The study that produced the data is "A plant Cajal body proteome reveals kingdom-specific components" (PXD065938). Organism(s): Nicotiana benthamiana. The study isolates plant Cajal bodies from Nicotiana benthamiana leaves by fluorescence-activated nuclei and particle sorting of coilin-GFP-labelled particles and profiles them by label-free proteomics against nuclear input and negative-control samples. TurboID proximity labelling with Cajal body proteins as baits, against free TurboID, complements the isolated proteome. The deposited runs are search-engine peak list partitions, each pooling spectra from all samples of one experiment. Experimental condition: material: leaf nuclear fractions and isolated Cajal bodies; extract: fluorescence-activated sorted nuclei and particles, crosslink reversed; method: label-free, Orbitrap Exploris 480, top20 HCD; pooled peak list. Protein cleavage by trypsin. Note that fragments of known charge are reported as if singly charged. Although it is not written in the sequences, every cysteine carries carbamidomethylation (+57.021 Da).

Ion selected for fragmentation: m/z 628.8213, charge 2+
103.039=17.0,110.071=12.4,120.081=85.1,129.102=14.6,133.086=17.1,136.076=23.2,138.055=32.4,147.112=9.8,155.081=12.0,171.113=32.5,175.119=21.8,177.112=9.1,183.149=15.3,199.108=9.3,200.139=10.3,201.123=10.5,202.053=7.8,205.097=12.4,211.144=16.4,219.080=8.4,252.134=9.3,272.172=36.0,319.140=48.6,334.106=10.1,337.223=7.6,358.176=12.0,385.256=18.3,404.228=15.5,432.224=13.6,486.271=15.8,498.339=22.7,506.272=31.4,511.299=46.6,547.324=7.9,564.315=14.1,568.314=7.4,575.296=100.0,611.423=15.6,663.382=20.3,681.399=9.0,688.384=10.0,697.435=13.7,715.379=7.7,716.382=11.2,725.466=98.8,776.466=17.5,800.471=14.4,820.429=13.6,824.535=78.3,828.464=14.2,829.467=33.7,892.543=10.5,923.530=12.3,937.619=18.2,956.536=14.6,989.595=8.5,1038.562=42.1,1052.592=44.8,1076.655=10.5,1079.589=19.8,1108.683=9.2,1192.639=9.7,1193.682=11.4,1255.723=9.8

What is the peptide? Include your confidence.
1. AM[+15.9949]DFLVELFR - 99%

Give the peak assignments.
175.119 is y1, 564.315 is y4, 663.382 is y5, 776.466 is y6, 923.530 is y7, 1038.562 is y8, 219.080 is b2, 334.106 is b3, 155.081 is b2-CH4SO, 120.081 is imm(F)

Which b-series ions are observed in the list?
b2 and b3.

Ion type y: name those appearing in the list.
y1, y4, y5, y6, y7 and y8.